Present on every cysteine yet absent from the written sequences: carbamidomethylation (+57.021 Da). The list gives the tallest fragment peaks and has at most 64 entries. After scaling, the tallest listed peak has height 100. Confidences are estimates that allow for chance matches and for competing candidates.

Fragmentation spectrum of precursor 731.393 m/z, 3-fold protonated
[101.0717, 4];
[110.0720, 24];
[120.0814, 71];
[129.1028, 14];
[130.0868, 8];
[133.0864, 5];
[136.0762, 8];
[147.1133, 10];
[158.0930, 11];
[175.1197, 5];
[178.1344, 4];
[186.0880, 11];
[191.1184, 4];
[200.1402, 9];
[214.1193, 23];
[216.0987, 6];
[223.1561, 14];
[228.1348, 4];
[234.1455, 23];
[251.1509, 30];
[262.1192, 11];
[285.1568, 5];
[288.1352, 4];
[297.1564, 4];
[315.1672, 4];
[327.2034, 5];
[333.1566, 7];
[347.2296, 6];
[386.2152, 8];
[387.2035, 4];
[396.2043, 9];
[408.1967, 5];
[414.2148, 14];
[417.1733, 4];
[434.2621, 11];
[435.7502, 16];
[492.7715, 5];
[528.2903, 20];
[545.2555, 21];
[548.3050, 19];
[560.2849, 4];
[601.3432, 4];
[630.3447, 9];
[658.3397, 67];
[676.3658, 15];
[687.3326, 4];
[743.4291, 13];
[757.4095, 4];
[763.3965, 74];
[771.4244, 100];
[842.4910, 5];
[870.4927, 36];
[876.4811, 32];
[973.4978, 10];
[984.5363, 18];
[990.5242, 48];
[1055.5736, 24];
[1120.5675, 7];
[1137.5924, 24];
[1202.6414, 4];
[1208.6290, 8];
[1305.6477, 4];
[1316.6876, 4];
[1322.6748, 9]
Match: HLYMLLVNAFNLSQNSLSK (99%)
PTMs: none | Chemical formula: C99H158N26O28S | Calculated mass: 2191.1460 Da | Bond coverage: 17 of 18 | Taxon: Homo sapiens | Neutral mass: 2191.157 Da | Residues the ladder does not order: H1-L2
Peaks accounted for: 101.0717 imm(Q), 110.0720 imm(H), 120.0814 imm(F), 129.1028 y1-H2O, 130.0868 y1-NH3, 136.0762 imm(Y), 147.1133 y1, 158.0930 int(NA-CO), 186.0880 int(NA), 200.1402 int(NL-CO), 214.1193 int(VN), 216.0987 int(SQ), 223.1561 a2, 228.1348 int(NL), 234.1455 y2, 251.1509 b2, 262.1192 int(FN), 285.1568 int(VNA), 297.1564 int(NLS-H2O), 315.1672 int(NLS), 327.2034 int(LVN), 333.1566 int(NAF), 347.2296 y3, 386.2152 b6^2+, 396.2043 b3-H2O, 408.1967 int(LYM), 414.2148 b3, 417.1733 int(SQNS), 434.2621 y4, 435.7502 b7^2+, 492.7715 b8^2+, 528.2903 b9^2+, 545.2555 b4, 548.3050 y5, 630.3447 a5, 658.3397 b5, 676.3658 y6, 743.4291 a6, 763.3965 y7, 771.4244 b6, 870.4927 b7, 876.4811 y8, 973.4978 y9-NH3, 984.5363 b8, 990.5242 y9, 1055.5736 b9, 1120.5675 y10-NH3, 1137.5924 y10, 1202.6414 b10, 1208.6290 y11, 1305.6477 y12-NH3, 1316.6876 b11, 1322.6748 y12

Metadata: The sample material stems from Homo sapiens. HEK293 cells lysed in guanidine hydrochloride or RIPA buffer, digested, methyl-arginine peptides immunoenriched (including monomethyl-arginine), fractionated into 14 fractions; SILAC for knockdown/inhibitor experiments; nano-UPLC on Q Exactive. Sample details: strain: HEK293; material: cells; fraction: 14. Digest: trypsin. Which fragmentation method? HCD.